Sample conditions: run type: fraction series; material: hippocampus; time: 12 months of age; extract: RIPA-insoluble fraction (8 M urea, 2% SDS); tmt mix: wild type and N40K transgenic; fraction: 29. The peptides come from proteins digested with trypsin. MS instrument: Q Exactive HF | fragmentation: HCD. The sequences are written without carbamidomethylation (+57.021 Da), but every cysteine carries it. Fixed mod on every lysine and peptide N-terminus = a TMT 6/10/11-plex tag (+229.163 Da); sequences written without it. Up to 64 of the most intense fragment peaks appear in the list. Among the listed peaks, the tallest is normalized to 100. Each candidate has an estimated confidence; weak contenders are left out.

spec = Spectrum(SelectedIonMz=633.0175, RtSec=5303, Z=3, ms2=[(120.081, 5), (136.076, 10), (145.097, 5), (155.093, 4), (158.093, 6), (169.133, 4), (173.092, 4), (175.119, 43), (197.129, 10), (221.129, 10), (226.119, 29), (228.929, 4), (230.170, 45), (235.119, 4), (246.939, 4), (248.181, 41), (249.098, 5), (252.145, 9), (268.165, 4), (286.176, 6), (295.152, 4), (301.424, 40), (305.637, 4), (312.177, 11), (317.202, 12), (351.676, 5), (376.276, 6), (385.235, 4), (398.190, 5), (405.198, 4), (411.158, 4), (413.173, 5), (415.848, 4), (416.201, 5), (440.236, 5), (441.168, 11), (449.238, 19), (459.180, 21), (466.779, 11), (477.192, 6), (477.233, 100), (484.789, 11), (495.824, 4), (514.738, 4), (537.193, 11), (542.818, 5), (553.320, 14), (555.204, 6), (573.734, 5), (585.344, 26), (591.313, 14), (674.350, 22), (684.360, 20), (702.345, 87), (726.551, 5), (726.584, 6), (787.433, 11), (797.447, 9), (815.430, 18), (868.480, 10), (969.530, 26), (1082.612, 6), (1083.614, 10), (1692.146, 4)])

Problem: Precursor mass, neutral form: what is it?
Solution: 1896.031 Da, the result of (m/z minus 1.00728) times 3.

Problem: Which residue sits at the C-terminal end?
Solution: Arginine [R].

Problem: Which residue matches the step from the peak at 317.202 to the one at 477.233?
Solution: That is a gap of 160.031, so it matches cysteine (C) with carbamidomethylation (residue mass 160.031).

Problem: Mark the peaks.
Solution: b2 at 477.233 | b4 at 702.345 | tag ion at 230.170 | y1 at 175.119 | internal PQ at 226.119 | y8 at 969.530 | a4 at 674.350 | y5 at 684.360 | a2 at 449.238 | b5 at 815.430 | y4 at 553.320 | b1 at 317.202 | y2 at 312.177 | a5 at 787.433 | y7 at 868.480 | y6 at 797.447 | y9 at 1082.612 | y1-17 at 158.093 | internal ITA at 286.176 | internal TA-28 at 145.097 | y3 at 440.236 | internal TA at 173.092 | internal ITA-18 at 268.165 | y2-17 at 295.152

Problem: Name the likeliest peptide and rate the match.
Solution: SCPQIITALMLQHR (almost certain, 99%)